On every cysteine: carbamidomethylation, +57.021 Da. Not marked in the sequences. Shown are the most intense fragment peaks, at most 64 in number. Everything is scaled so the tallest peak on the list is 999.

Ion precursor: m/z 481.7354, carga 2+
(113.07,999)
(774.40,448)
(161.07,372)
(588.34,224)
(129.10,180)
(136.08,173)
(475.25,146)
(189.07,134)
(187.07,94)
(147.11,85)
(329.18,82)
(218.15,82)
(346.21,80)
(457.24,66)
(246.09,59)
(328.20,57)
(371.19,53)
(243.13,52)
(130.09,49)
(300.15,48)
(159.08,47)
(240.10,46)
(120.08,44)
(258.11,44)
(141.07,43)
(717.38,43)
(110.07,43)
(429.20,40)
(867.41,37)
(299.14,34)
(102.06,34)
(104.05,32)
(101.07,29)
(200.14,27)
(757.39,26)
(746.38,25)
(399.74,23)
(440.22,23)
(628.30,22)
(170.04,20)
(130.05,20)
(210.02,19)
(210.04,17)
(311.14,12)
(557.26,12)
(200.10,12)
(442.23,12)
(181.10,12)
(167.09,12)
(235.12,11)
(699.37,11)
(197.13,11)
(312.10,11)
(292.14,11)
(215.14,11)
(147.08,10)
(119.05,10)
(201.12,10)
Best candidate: GMGEIEQAK
Conf.: very strong
Modifications: none
Elemental formula: C39H67N11O15S
Calculated mass: 961.4539 Da
Precursor error: +2.5 ppm
Matched intensity: 62%
Bonds covered: 7 of 8
Protein: Tetratricopeptide repeat protein (CD630_07140, Q189R1)
Position in protein: 278-286
Interpreted peaks:
- y7, 774.40
- a2, 161.07
- y5, 588.34
- y1-H2O, 129.10
- y4, 475.25
- b2, 189.07
- int. GE, 187.07
- y1, 147.11
- y3-NH3, 329.18
- y2, 218.15
- y3, 346.21
- y4-H2O, 457.24
- b3, 246.09
- y3-H2O, 328.20
- int. IEQ, 371.19
- int. EI, 243.13
- y1-NH3, 130.09
- int. GEI, 300.15
- int. GE-CO, 159.08
- int. EQ-H2O, 240.10
- int. EQ, 258.11
- y6, 717.38
- int. GEIE, 429.20
- imm. E, 102.06
- imm. M, 104.05
- imm. Q, 101.07
- y2-H2O, 200.14
- int. QA, 200.10
- int. IEQA, 442.23
- y6-H2O, 699.37
- int. EI-CO, 215.14
- y2-NH3, 201.12

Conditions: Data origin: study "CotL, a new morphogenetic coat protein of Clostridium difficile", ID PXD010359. This sample is of Clostridioides difficile 630 origin. The sample: strain: 630; material: spores; extract: total spore proteins, urea 8 M. Proteins were cut into peptides with trypsin. Fragmentation was carried out by HCD, with Q Exactive HF as the instrument.